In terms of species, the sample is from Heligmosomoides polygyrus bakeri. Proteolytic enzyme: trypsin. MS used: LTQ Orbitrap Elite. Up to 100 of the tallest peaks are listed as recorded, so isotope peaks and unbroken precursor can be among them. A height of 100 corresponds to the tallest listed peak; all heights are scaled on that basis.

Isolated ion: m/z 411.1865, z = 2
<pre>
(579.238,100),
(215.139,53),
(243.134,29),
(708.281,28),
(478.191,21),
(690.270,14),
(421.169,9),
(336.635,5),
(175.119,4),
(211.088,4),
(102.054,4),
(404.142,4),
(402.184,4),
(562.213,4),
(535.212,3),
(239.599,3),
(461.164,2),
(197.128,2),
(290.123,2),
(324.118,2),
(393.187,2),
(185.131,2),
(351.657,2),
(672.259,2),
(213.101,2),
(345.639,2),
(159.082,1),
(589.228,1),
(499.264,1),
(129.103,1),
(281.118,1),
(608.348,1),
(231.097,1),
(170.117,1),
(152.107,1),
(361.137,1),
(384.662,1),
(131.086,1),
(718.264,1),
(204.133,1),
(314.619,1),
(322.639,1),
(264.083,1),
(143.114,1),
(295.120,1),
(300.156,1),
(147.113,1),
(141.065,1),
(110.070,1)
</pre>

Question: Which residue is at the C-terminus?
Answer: That is arginine (R).

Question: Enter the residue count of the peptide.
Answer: Number of residues: 7.

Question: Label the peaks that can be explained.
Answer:
175.119 → y1
324.118 → y2
421.169 → y3
478.191 → y4
239.599 → y4^2
579.238 → y5
290.123 → y5^2
708.281 → y6
243.134 → b2
404.142 → y3-NH3
461.164 → y4-NH3
562.213 → y5-NH3
281.118 → y5-H2O^2
690.270 → y6-H2O
345.639 → y6-H2O^2
215.139 → a2
402.184 → prec-H2O^2
231.097 → int(ET)
102.054 → E immonium

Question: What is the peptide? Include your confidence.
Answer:
1. LETGPC[+45.9877]R 0.99

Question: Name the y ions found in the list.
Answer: y1, y2, y3, y4, y5 and y6.

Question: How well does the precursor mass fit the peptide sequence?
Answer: By calculation the m/z is 411.1858, which means an error of +1.6 ppm.